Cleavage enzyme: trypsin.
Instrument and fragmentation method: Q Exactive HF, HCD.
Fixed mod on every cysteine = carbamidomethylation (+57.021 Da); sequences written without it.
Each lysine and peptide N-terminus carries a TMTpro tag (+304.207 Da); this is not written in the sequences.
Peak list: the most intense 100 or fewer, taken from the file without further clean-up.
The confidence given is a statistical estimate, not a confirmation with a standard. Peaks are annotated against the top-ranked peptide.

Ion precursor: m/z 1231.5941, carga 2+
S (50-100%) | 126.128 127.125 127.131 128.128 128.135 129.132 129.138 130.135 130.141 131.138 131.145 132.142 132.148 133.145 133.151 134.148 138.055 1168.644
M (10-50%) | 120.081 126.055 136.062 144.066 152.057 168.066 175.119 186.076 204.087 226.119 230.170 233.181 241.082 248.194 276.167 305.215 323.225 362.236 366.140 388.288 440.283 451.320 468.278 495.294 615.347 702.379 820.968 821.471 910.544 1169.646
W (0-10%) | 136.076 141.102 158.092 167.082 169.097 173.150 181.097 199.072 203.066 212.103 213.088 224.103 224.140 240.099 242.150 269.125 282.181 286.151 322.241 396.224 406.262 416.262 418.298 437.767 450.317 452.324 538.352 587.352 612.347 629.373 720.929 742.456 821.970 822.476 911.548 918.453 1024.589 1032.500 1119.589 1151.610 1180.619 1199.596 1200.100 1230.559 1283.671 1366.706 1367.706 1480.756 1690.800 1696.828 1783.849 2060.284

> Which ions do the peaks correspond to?
175.119,y1
416.262,y3
629.373,y5
742.456,y6
910.544,y8
1024.589,y9
1168.644,y11
1283.671,y12
468.278,b1
615.347,b2
702.379,b3
918.453,b5
1032.500,b6
158.092,y1-NH3
286.151,y2-NH3
612.347,y5-NH3
1151.610,y11-NH3
1366.706,y13-CH4SO
1480.756,y14-CH4SO
1696.828,y16-CH4SO
1783.849,y17-CH4SO
1230.559,b8-CH4SO
440.283,a1
587.352,a2
1199.596,precursor-CH4SO++
282.181,int(PAL)
396.224,int(NPAL)
495.294,int(PALNV)
120.081,immonium F
136.076,immonium Y
305.215,intact tag
126.128,tag reporter
127.125,tag reporter
127.131,tag reporter
128.128,tag reporter
128.135,tag reporter
129.132,tag reporter
129.138,tag reporter
130.135,tag reporter
130.141,tag reporter
131.138,tag reporter
131.145,tag reporter
132.142,tag reporter
132.148,tag reporter
133.145,tag reporter
133.151,tag reporter
134.148,tag reporter
911.548,y8 isotope
1169.646,y11 isotope
1200.100,precursor-CH4SO++ isotope
1367.706,y13-CH4SO isotope

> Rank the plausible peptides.
- YFSSENM(ox)DGSNPALNVLQR: 0.90

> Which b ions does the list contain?
b1, b2, b3, b5 and b6.

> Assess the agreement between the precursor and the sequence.
m/z (calc) = 1231.6007; error = -5.4 ppm.